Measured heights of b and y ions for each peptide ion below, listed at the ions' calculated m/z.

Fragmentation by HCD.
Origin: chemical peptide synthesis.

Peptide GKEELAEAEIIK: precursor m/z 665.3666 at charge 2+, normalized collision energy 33
147.1128 570 y1
186.1237 973 b2
260.1969 399 y2
315.1663 619 b3
373.2809 240 y3
444.2089 276 b4
479.2298 32 b9^2
502.3235 171 y4
557.2930 213 b5
573.3607 318 y5
628.3301 122 b6
636.8559 97 y11^2
702.4033 302 y6
757.3727 88 b7
773.4404 920 y7
828.4098 99 b8
886.5244 598 y8
957.4524 418 b9
1015.5670 505 y9
1070.5364 273 b10
1144.6096 999 y10
1183.6205 64 b11

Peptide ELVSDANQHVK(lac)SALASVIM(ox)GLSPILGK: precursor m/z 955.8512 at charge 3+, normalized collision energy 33
147.1128 181 y1
159.1128 93 y3^2
204.1343 540 y2
243.1339 834 b2
317.2183 528 y3
342.2024 206 b3
429.2344 49 b4
430.3024 48 y4
527.3552 999 y5
544.2613 42 b5
614.3872 580 y6
615.2985 55 b6
647.3253 60 b11^2
690.8413 90 b12^2
726.3599 102 b13^2
727.4713 123 y7
782.9019 86 b14^2
784.4927 604 y8
818.4205 43 b15^2
861.9365 48 b16^2
931.5281 455 y9
994.4589 113 b9
1044.6122 361 y10
1093.5272 225 b10
1143.6805 77 y11
1230.7126 183 y12
1293.6433 183 b11
1301.7498 101 y13
1380.6754 111 b12
1451.7125 120 b13
1564.7965 113 b14
1635.8336 47 b15
1722.8657 57 b16

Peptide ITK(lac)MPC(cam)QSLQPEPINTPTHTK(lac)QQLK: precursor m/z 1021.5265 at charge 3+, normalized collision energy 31
147.1128 157 y1
215.1390 83 b2
260.1969 45 y2
388.2554 36 y3
415.2551 999 b3
477.7720 38 y7^2
516.3140 25 y4
546.2956 474 b4
576.8222 137 y9^2
627.3461 73 y10^2
789.4359 807 y13^2
791.8839 39 b13^2
817.4778 84 y6
848.4258 36 b14^2
853.9572 81 y14^2
902.4836 780 y15^2
954.5367 39 y7
966.5129 146 y16^2
1066.5709 391 y18^2
1130.6002 96 y19^2
1152.6372 220 y9
1253.6848 113 y10
1259.6123 59 b10
1367.7278 14 y11
1577.8646 106 y13
1706.9072 23 y14
1803.9600 272 y15
1932.0186 11 y16

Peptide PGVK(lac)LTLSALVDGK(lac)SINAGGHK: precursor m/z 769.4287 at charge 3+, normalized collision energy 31
147.1128 834 y1
254.1499 282 b3
284.1717 318 y2
284.1787 318 b5^2
334.7025 42 b6^2
341.1932 340 y3
434.7606 120 b8^2
454.2660 573 b4
469.2518 135 y5
492.2671 101 y9^2
520.7778 341 y10^2
578.2913 717 y11^2
583.2947 156 y6
627.8255 569 y12^2
668.3978 188 b6
696.3787 330 y7
719.8860 35 y14^2
781.4818 219 b7
783.4108 582 y8
868.5139 302 b8
939.5510 675 b9
983.5269 213 y9
983.5464 21 b19^2
1040.5483 999 y10
1052.6350 244 b10
1155.5753 889 y11
1254.6437 151 y12
1367.7278 117 y13
1438.7649 82 y14

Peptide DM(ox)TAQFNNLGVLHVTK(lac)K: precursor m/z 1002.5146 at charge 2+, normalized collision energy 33
147.1128 201 y1
263.0696 999 b2
347.2289 477 y2
364.1173 624 b3
435.1544 299 b4
448.2766 873 y3
547.3450 406 y4
563.2130 117 b5
684.4039 913 y5
797.4880 565 y6
820.9596 89 y14^2
896.5564 179 y7
953.5778 917 y8
1066.6619 344 y9
1180.7048 317 y10
1294.7478 513 y11
1441.8162 595 y12
1457.6842 80 b13
1569.8748 180 y13
1640.9119 117 y14
1741.9596 93 y15

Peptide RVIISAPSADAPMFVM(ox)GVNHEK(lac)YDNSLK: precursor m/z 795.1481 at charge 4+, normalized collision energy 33
147.1128 212 y1
260.1969 65 y2
347.2289 71 y3
369.2609 36 b3
461.2718 104 y4
482.3449 139 b4
505.7851 31 b10^2
541.3036 61 b11^2
569.3770 173 b5
576.2988 39 y5
603.2935 40 y9^2
640.4141 999 b6
660.3149 32 y10^2
699.6642 146 y17^3
738.3599 88 y12^2
739.3621 63 y6
811.8776 123 y13^2
824.4988 122 b8
861.4118 114 y14^2
934.9460 333 y15^2
939.4782 64 y7
1000.4662 189 y16^2
1010.5629 642 b10
1048.9927 354 y17^2
1068.5208 94 y8
1081.6000 281 b11
1084.5112 48 y18^2
1205.5797 66 y9
1319.6227 88 y10
1418.6910 45 y11
1475.7125 97 y12
1622.7479 75 y13

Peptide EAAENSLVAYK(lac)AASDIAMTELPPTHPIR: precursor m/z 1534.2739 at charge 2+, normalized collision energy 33
175.1190 96 y1
201.0870 54 b2
272.1241 48 b3
385.2558 256 y3
401.1667 72 b4
522.3147 67 y4
602.2416 66 b6
720.4152 95 y6
814.3941 65 b8
817.4679 999 y7
885.4312 44 b9
930.5519 196 y8
1160.6422 140 y10
1291.6827 84 y11
1362.7198 166 y12
1475.8040 125 y13
1590.8308 67 y14
1677.8629 137 y15
1748.9000 115 y16
1819.9371 176 y17

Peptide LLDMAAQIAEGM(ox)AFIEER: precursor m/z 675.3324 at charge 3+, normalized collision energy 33
175.1190 999 y1
227.1754 255 b2
304.1616 485 y2
342.2024 597 b3
433.2041 575 y3
544.2800 227 b5
546.2882 661 y4
615.3171 211 b6
693.3566 790 y5
743.3756 439 b7
764.3937 868 y6
856.4597 208 b8
911.4291 161 y7
968.4506 479 y8
1097.4932 333 y9
1168.5303 563 y10
1281.6144 200 y11

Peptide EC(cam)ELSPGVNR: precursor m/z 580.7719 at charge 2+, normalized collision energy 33
175.1190 58 y1
271.6559 65 y5^2
289.1619 62 y2
290.0805 176 b2
315.1719 32 y6^2
388.2303 8 y3
419.1231 107 b3
445.2518 79 y4
516.2505 7 y9^2
532.2072 10 b4
542.3045 999 y5
629.3365 748 y6
742.4206 385 y7
773.3134 9 b7
871.4632 386 y8
1031.4939 9 y9